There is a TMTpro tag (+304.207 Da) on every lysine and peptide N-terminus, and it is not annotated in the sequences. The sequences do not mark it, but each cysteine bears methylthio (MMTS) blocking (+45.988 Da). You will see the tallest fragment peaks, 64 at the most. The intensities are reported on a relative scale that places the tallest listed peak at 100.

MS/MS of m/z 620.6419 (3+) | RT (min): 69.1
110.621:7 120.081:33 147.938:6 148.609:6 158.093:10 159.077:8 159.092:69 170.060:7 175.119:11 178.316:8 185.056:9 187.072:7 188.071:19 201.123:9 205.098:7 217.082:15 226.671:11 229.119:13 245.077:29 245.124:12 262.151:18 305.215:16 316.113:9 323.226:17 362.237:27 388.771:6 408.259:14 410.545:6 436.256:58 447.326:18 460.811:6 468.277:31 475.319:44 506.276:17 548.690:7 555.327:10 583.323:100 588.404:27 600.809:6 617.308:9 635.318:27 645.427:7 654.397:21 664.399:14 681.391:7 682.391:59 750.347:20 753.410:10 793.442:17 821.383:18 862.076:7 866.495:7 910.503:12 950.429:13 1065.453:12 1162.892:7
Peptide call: MFVLDEADEMLSR
Conf.: 99%
Mods: only the fixed ones; Elemental formula: C74[13C]7H131N17[15N]2O26S2; Error: -4.9 ppm; Cleavages seen: 11 of 12; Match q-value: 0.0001; Measured neutral mass: 1858.904 Da
Fragment ions:
m/z 583.323: b2
m/z 682.391: b3
m/z 436.256: b1
m/z 120.081: Imm-F
m/z 245.077: DE internal
m/z 635.318: y5
m/z 654.397: a3
m/z 750.347: y6
m/z 262.151: y2
m/z 821.383: y7
m/z 506.276: y4
m/z 305.215: tag ion
m/z 217.082: DE-CO internal
m/z 408.259: a1
m/z 950.429: y8
m/z 229.119: LD internal
m/z 910.503: b5
m/z 1065.453: y9
m/z 245.124: y2-NH3
m/z 175.119: y1
m/z 158.093: y1-NH3
m/z 555.327: a2
m/z 316.113: DEA internal
m/z 201.123: LS internal
m/z 617.308: y5-H2O
m/z 159.077: AD-CO internal
m/z 187.072: AD internal

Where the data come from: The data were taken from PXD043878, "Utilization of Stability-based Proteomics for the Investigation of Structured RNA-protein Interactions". Species: Homo sapiens. Digestion: trypsin. Measured on Orbitrap Exploris 480 (HCD).